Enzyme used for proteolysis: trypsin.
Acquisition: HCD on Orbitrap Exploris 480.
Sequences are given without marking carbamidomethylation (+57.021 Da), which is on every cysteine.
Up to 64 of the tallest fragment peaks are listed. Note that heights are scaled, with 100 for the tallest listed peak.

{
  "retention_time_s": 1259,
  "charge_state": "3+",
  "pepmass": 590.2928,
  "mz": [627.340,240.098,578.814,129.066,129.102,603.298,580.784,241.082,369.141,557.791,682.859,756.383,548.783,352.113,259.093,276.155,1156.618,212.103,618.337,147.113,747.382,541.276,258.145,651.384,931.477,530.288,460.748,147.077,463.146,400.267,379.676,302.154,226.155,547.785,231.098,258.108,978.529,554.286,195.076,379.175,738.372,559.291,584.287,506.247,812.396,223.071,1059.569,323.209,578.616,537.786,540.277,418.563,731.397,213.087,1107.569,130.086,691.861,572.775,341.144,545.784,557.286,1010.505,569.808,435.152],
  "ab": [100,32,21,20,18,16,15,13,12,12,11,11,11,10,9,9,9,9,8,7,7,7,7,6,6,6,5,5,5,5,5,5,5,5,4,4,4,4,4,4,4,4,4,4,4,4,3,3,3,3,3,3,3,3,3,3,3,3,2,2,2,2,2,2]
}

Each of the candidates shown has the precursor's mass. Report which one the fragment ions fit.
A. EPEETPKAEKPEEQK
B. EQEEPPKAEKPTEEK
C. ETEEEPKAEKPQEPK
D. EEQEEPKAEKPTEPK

Answer: B
Matching the b and y ions to the spectrum gives 1 for A, 15 for B, 2 for C and 4 for D.

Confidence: near certain
Peaks accounted for:
129.102 → y1-H2O
130.086 → y1-NH3
147.113 → y1
213.087 → TE-H2O internal
226.155 → PK internal
231.098 → TE internal
240.098 → b2-H2O
241.082 → b2-NH3
258.108 → b2
258.145 → y2-H2O
259.093 → EE internal
276.155 → y2
302.154 → y5²⁺
323.209 → PPK internal
369.141 → b3-H2O
506.247 → y4
530.288 → y9²⁺
569.808 → y10-H2O²⁺
578.814 → y10²⁺
584.287 → precursor-H2O³⁺
603.298 → y5
618.337 → y11-H2O²⁺
627.340 → y11²⁺
651.384 → PPKAEK internal
682.859 → y12-H2O²⁺
691.861 → y12²⁺
731.397 → y6
747.382 → y13-H2O²⁺
756.383 → y13²⁺
931.477 → y8
1059.569 → y9
1156.618 → y10